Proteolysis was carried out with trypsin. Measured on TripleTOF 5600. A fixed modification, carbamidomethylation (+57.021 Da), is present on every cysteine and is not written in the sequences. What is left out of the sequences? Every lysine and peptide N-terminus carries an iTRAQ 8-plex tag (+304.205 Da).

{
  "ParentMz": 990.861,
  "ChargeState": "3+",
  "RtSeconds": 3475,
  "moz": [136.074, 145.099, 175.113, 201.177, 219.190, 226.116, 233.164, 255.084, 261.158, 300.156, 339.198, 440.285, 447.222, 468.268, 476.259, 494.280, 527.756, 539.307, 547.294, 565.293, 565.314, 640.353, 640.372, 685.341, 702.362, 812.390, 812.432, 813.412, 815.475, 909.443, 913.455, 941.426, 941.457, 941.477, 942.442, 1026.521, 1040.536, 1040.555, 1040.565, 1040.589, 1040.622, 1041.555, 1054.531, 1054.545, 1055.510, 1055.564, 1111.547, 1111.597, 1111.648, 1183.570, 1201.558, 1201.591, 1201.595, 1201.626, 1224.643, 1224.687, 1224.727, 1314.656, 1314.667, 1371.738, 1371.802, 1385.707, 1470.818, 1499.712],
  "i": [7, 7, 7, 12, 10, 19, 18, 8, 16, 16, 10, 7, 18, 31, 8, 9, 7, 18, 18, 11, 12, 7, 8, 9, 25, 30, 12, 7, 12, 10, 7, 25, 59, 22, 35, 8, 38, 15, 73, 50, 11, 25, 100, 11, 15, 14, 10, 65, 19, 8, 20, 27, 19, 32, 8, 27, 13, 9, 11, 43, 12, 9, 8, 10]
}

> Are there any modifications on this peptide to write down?
No reportable modification.

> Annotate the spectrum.
136.074 [imm(Y)]; 226.116 [internal-PQ]; 233.164 [internal-IF-28]; 261.158 [internal-IF]; 300.156 [internal-LAD]; 339.198 [internal-PQL]; 440.285 [a1]; 447.222 [internal-FLAD]; 468.268 [b1]; 476.259 [y4-18]; 494.280 [y4]; 539.307 [b2]; 547.294 [y5-18]; 565.314 [y5]; 640.353 [b3]; 685.341 [y6-17]; 702.362 [y6]; 812.390 [b5]; 913.455 [a6]; 941.457 [b6]; 1040.565 [y9]; 1054.531 [b7]; 1111.597 [y10]; 1183.570 [b8-18]; 1201.595 [b8]; 1224.687 [y11]; 1314.667 [b9]; 1371.738 [y12]; 1385.707 [b10]; 1470.818 [y13]

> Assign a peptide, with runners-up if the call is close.
#1 YATGDEIFLADVFLAPQLHAAFTR: confident, 99%

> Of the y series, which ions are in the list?
y4, y5, y6, y9, y10, y11, y12 and y13.

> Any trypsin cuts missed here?
None present.

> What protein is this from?
glutathione transferase (Ahy_B01g056246, A0A445AYF7), residues 157 to 180; number of other genes with the same peptide: 1.